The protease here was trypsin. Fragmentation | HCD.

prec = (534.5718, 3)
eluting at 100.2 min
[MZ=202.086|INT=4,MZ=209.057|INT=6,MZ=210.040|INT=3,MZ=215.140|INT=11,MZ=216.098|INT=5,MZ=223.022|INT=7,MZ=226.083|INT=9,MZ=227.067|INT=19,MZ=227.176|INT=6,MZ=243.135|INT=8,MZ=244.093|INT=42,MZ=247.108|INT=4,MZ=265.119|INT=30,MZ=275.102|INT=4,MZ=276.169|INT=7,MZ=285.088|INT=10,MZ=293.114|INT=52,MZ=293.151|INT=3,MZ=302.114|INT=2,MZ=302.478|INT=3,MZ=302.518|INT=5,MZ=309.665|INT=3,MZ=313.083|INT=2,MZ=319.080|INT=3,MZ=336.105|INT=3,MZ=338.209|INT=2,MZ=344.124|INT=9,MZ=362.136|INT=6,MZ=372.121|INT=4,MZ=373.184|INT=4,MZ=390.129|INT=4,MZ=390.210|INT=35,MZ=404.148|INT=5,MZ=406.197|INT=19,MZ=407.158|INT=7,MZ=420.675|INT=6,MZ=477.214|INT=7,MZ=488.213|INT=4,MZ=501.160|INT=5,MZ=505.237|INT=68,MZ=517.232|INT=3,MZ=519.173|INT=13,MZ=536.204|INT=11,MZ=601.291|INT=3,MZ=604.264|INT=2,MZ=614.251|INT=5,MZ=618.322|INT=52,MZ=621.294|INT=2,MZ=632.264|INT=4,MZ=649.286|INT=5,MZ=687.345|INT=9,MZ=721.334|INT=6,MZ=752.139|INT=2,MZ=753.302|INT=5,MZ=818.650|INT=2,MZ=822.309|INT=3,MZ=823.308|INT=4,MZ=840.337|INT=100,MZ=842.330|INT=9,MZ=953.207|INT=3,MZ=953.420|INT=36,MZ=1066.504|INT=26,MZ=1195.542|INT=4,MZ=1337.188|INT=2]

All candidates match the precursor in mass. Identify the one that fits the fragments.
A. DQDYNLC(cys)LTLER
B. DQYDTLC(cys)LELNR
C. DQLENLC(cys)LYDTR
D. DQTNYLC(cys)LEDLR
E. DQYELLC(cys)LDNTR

Chosen: E (DQYELLC(cys)LDNTR).

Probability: 90%
Identified fragments:
| m/z | ion |
|---|---|
| 215.14 | EL-CO internal |
| 216.10 | a2 |
| 226.08 | b2-H2O |
| 227.07 | b2-NH3 |
| 227.18 | LL internal |
| 243.14 | EL internal |
| 244.09 | b2 |
| 265.12 | YE-CO internal |
| 275.10 | YE-H2O internal |
| 276.17 | y2 |
| 293.11 | YE internal |
| 309.67 | y5^2+ |
| 336.11 | LC(cys) internal |
| 373.18 | y3-NH3 |
| 390.13 | b3-NH3 |
| 390.21 | y3 |
| 406.20 | YEL internal |
| 407.16 | b3 |
| 420.68 | y6^2+ |
| 477.21 | y7^2+ |
| 488.21 | y4-NH3 |
| 505.24 | y4 |
| 519.17 | b4-NH3 |
| 536.20 | b4 |
| 601.29 | y5-NH3 |
| 618.32 | y5 |
| 632.26 | b5-NH3 |
| 649.29 | b5 |
| 823.31 | y6-NH3 |
| 840.34 | y6 |
| 953.42 | y7 |
| 1066.50 | y8 |
| 1195.54 | y9 |